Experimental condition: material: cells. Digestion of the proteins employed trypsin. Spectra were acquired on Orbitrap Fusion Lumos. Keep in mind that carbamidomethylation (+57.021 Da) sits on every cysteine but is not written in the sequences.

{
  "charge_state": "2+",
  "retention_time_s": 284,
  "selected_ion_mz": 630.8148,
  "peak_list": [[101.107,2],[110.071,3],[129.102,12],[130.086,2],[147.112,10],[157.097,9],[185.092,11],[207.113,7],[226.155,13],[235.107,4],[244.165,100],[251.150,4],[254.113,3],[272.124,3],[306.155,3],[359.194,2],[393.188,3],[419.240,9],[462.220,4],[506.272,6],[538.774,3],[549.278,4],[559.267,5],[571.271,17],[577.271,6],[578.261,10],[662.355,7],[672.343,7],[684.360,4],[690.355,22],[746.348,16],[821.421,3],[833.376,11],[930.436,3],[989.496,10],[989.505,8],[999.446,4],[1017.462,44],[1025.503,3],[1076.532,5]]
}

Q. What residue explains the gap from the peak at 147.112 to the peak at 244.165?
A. The residue matching the gap of 97.053 is proline (P), residue mass 97.053.

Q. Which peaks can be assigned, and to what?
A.
147.112,y1
244.165,y2
359.194,y3
571.271,y5
684.360,y6
821.421,y7
989.505,y9
1076.532,y10
538.774,y10 2+
185.092,b2
272.124,b3
577.271,b6
690.355,b7
1017.462,b10
129.102,y1-H2O
130.086,y1-NH3
226.155,y2-H2O
254.113,b3-H2O
559.267,b6-H2O
672.343,b7-H2O
999.446,b10-H2O
157.097,a2
549.278,a6
251.150,HL internal
306.155,PAH internal
393.188,SPAH internal
419.240,PAHL internal
101.107,imm(K)
110.071,imm(H)

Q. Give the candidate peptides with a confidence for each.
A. SPSPAHLPDDPK - 0.99

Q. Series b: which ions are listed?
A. b2, b3, b6, b7 and b10.